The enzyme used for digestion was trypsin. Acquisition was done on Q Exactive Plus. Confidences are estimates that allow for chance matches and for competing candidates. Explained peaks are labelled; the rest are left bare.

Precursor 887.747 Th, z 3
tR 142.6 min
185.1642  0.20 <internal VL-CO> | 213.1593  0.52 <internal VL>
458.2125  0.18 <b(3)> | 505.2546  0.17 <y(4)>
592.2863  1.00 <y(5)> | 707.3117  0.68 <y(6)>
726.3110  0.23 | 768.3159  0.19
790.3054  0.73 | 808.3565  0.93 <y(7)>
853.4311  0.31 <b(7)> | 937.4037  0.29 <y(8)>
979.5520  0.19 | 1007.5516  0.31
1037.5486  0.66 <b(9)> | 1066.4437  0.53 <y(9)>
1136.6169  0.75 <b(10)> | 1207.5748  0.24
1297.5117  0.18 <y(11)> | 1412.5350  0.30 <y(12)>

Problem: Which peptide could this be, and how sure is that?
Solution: {"DWRPALNLAVLDC(cam)AEETN(deam)SAVC(cam)R": "99%"}

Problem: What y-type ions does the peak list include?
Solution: y4, y5, y6, y7, y8, y9, y11 and y12.

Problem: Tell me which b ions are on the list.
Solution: b3, b7, b9 and b10.

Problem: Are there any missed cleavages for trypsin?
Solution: Zero.